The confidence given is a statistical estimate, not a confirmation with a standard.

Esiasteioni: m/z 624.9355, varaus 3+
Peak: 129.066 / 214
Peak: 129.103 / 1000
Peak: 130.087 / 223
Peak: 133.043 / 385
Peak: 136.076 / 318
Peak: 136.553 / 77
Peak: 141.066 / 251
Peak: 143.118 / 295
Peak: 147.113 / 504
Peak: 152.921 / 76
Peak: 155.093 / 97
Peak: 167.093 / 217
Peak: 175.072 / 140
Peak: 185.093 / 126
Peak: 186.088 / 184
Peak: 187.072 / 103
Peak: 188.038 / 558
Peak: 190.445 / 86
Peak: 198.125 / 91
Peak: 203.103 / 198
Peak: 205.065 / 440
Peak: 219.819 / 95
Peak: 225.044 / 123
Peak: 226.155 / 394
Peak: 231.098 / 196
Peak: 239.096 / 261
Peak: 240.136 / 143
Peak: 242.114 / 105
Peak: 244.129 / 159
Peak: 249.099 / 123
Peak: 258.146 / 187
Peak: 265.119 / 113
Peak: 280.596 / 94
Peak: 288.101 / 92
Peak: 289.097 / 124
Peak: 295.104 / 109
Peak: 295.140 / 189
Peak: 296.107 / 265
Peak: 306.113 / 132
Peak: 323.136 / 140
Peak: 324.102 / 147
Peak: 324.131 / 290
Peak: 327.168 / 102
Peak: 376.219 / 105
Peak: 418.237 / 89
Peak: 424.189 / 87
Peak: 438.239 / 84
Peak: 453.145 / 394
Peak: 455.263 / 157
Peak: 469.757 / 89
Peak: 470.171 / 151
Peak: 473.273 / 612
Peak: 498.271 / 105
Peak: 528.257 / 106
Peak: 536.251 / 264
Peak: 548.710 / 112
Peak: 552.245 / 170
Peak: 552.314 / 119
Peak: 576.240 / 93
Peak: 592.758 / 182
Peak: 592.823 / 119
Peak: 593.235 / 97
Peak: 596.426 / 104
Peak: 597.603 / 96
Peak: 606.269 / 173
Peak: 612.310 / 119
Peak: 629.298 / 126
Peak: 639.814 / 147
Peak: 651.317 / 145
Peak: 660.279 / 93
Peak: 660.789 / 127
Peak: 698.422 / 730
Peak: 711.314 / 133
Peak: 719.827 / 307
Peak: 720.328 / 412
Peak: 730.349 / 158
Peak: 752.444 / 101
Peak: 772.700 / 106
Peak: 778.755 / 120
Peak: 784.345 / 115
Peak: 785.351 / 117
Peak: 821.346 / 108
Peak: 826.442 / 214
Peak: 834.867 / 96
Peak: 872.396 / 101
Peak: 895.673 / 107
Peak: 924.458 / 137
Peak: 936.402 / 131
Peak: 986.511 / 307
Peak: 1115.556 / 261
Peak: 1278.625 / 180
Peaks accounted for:
m/z 147.113: y1+ +K
m/z 376.219: y3+ +TQ
m/z 473.273: y4+ +P
m/z 698.422: y6+ +PK
m/z 986.511: y8+ +C[Carbamidomethyl]Q
m/z 1115.556: y9+ +E
m/z 1278.625: y10+ +Y
m/z 639.814: y10++
m/z 719.827: y11++ +C[Carbamidomethyl]
m/z 784.345: y12++ +E
m/z 834.867: y13++ +T
m/z 205.065: b2+ +GM[Oxidation]
m/z 306.113: b3+ +T
m/z 129.103: y1-H2O+
m/z 130.087: y1-NH3+
m/z 258.146: y2-NH3+
m/z 455.263: y4-H2O+
m/z 711.314: y11-NH3++
m/z 141.066: b2-CH4SO+
m/z 242.114: b3-CH4SO+
m/z 288.101: b3-H2O+
m/z 327.168: int(PTQ)
m/z 453.145: int(EC[Carbamidomethyl]Y)
m/z 552.314: int(PKPTQ)
m/z 133.043: immonium C(cam)
m/z 136.076: immonium Y
m/z 720.328: y11++ 13C
Best hit: GM[Oxidation]TEC[Carbamidomethyl]YEC[Carbamidomethyl]QPKPTQK [99%]
Modified residues: oxidation on M2, carbamidomethylation on C5 and carbamidomethylation on C8 | Calculated monoisotopic mass: 1871.7852 Da | Explained intensity: 45% | Source protein: SUMO-activating enzyme subunit 2 (UBA2, A0A671UV40) | Organism: Sparus aurata | Observed mass: 1871.785 Da | Residues whose order the peaks leave open: G1-M2, C8-Q9, P10-K11, T13-Q14

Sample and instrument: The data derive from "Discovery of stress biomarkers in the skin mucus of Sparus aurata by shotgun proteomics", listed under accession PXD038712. Sample organism: Sparus aurata. The sample: material: skin mucus; treatment: hypoxia. Peptides were produced with trypsin as the protease. Data acquired on Q Exactive.